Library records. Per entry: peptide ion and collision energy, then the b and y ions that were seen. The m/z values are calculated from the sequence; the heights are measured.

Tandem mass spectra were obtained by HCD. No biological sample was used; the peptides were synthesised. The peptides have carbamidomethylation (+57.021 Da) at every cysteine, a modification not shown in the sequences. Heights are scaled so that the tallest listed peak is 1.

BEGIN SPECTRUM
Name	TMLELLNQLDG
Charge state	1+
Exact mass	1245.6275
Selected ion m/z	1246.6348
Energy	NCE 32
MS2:
233.095|0.52 (b2);
346.180|0.43 (b3);
475.222|1.00 (b4);
546.252|0.10 (y5);
588.306|0.86 (b5);
701.390|0.27 (b6);
943.492|0.24 (b8)
END SPECTRUM

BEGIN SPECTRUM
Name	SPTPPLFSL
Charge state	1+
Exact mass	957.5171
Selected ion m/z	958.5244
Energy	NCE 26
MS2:
383.193|0.02 (b4);
576.339|0.03 (y5);
593.329|0.09 (b6);
673.392|1.00 (y6);
740.398|0.20 (b7);
774.440|0.09 (y7);
827.430|0.06 (b8);
871.492|0.02 (y8)
END SPECTRUM

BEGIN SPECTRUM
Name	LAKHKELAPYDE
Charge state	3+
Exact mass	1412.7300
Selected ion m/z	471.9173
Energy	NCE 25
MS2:
148.060|1.00 (y1);
185.128|0.04 (b2);
263.087|0.59 (y2);
313.223|0.01 (b3);
354.214|0.01 (b6++);
410.756|0.03 (b7++);
446.274|0.24 (b8++);
494.801|0.22 (b9++);
523.203|0.02 (y4);
576.332|0.39 (b10++);
633.846|0.54 (b11++);
707.420|0.01 (b6);
820.504|0.01 (b7);
891.541|0.06 (b8)
END SPECTRUM

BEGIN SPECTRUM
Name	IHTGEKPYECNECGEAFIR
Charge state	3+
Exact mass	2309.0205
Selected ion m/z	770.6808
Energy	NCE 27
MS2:
175.119|0.09 (y1);
251.150|0.77 (b2);
288.203|0.04 (y2);
352.198|0.12 (b3);
426.705|0.05 (y7++);
435.271|0.07 (y3);
463.740|0.01 (b8++);
506.309|0.15 (y4);
528.261|0.02 (b9++);
538.262|0.04 (b5);
548.248|0.01 (y9++);
608.277|0.03 (b10++);
628.263|0.02 (y10++);
635.351|0.05 (y5);
665.298|0.04 (b11++);
666.357|0.03 (b6);
692.373|0.28 (y6);
729.820|0.06 (b12++);
809.835|0.01 (b13++);
822.843|0.14 (y13++);
852.403|0.38 (y7);
886.890|0.10 (y14++);
902.867|0.01 (b15++);
926.473|0.02 (b8);
938.385|0.01 (b16++);
951.411|0.02 (y15++);
979.922|0.24 (y16++);
981.446|0.17 (y8);
1030.446|1.00 (y17++);
1055.516|0.03 (b9);
1095.489|0.12 (y9);
1098.975|0.03 (y18++);
1215.546|0.01 (b10);
1255.519|0.13 (y10);
1384.562|0.07 (y11);
1458.632|0.01 (b12);
1547.625|0.02 (y12);
1644.678|0.20 (y13)
END SPECTRUM

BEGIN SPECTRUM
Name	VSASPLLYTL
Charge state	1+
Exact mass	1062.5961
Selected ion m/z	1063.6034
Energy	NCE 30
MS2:
187.108|0.10 (b2);
233.150|0.21 (y2);
258.145|0.12 (b3);
345.177|0.55 (b4);
442.230|0.28 (b5);
555.314|0.60 (b6);
622.381|0.11 (y5);
668.398|0.47 (b7);
719.434|1.00 (y6);
831.461|0.25 (b8);
932.509|0.17 (b9)
END SPECTRUM

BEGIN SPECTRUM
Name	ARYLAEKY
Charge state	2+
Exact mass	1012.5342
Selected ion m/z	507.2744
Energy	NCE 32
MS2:
182.081|0.10 (y1);
228.146|0.05 (b2);
310.176|0.12 (y2);
391.209|0.03 (b3);
471.756|0.04 (y7++);
504.293|0.14 (b4);
510.256|0.02 (y4);
575.330|0.39 (b5);
704.373|1.00 (b6);
832.468|0.18 (b7);
942.504|0.02 (y7)
END SPECTRUM

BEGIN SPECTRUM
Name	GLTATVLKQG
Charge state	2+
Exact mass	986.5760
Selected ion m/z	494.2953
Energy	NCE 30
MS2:
171.113|0.79 (b2);
204.098|0.57 (y2);
272.160|0.74 (b3);
323.200|0.06 (y6++);
332.193|0.84 (y3);
343.198|0.04 (b4);
409.243|0.09 (y8++);
444.245|0.12 (b5);
445.277|0.71 (y4);
456.779|0.05 (b9++);
543.314|0.11 (b6);
544.345|0.42 (y5);
645.393|1.00 (y6);
716.430|0.45 (y7);
817.478|0.48 (y8)
END SPECTRUM

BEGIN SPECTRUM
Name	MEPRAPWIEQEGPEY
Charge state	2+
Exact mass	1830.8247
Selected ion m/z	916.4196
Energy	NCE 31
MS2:
182.081|0.03 (y1);
261.090|0.19 (b2);
311.124|0.05 (y2);
408.177|1.00 (y3);
465.198|0.50 (y4);
514.244|0.19 (b4);
555.774|0.04 (b9++);
585.281|0.28 (b5);
594.241|0.10 (y5);
682.334|0.07 (b6);
722.299|0.10 (y6);
786.378|0.17 (y13++);
868.413|0.24 (b7);
981.497|0.53 (b8);
1110.540|0.52 (b9);
1238.599|0.39 (b10);
1367.641|0.61 (b11);
1424.663|0.58 (b12);
1571.749|0.14 (y13)
END SPECTRUM

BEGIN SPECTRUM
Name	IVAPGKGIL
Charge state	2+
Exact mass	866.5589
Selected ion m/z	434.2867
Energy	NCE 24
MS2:
132.102|0.03 (y1);
213.160|0.56 (b2);
284.197|0.16 (b3);
292.692|0.09 (y6++);
328.211|0.14 (y7++);
487.324|0.03 (y5);
584.377|0.52 (y6);
623.388|0.01 (b7);
655.414|1.00 (y7);
736.472|0.03 (b8);
754.482|0.09 (y8)
END SPECTRUM

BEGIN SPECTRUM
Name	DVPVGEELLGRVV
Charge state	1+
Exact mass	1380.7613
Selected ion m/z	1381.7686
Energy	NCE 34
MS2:
312.155|0.02 (b3);
373.256|0.02 (y3);
411.224|0.02 (b4);
430.277|0.05 (y4);
468.245|0.01 (b5);
543.361|0.04 (y5);
656.445|0.20 (y6);
726.330|0.06 (b7);
785.488|0.23 (y7);
839.415|0.08 (b8);
914.531|0.01 (y8);
952.499|0.05 (b9);
971.552|0.04 (y9);
1009.520|0.02 (b10);
1165.621|0.15 (b11);
1167.673|0.17 (y11);
1264.690|0.06 (b12);
1266.742|1.00 (y12)
END SPECTRUM

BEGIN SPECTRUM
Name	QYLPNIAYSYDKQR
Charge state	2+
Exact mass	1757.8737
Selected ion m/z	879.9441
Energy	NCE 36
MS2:
175.119|0.23 (y1);
292.129|0.55 (b2);
303.178|0.04 (y2);
405.213|0.44 (b3);
431.272|0.63 (y3);
546.299|0.03 (y4);
629.315|0.03 (y10++);
677.841|0.10 (y11++);
709.363|0.12 (y5);
796.395|0.33 (y6);
959.458|0.47 (y7);
1030.495|0.75 (y8);
1143.579|0.21 (y9);
1257.622|0.12 (y10);
1354.675|1.00 (y11);
1467.759|0.04 (y12)
END SPECTRUM

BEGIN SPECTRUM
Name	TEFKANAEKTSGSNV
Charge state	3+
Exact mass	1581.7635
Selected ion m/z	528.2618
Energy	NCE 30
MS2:
118.086|0.43 (y1);
231.098|1.00 (b2);
232.129|0.16 (y2);
378.166|0.13 (b3);
463.215|0.03 (y5);
506.261|0.07 (b4);
560.785|0.10 (b10++);
577.298|0.16 (b5);
603.310|0.07 (y12++);
604.301|0.11 (b11++);
632.812|0.07 (b12++);
676.328|0.28 (b13++);
676.844|0.57 (y13++);
691.341|0.16 (b6);
692.357|0.11 (y7);
733.350|0.66 (b14++);
741.365|0.08 (y14++);
762.378|0.13 (b7);
821.400|0.18 (y8);
891.421|0.18 (b8);
892.437|0.10 (y9);
1006.480|0.03 (y10);
1019.516|0.07 (b9);
1077.517|0.07 (y11)
END SPECTRUM